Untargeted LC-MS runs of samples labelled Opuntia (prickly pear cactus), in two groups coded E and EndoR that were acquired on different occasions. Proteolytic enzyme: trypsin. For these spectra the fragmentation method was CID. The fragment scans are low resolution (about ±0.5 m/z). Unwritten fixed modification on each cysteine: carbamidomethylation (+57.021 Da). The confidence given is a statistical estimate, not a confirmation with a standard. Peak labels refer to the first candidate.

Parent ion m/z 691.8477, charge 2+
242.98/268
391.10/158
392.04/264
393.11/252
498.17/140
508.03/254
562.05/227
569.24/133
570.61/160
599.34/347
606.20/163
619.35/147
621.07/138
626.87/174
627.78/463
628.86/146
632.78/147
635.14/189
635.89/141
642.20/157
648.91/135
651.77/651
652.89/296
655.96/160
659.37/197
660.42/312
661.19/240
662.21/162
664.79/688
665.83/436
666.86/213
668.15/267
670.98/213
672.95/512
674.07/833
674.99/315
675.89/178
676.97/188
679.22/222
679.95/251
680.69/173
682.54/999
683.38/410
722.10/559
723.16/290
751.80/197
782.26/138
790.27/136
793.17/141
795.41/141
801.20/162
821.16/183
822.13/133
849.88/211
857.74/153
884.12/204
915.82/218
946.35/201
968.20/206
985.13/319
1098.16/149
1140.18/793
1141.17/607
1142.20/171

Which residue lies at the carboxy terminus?
K, that is, lysine.

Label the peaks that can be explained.
y3 +FVK (393.11) | y4 +D (508.03) | y5 +L (621.07) | y6 +T (722.10) | y10++ (570.61) | y11++ +E (635.14) | b2 +IE (242.98) | b5 +GDM(+15.99) (562.05) | parent-H2O++ (682.54) | y6 M+1 (723.16)

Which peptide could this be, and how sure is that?
IEGDM(+15.99)VTLDFVK
Reliability: 99%
Other candidates: -

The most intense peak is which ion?
m/z 682.54 is assigned as parent-H2O++, that is, the whole peptide after loss of water.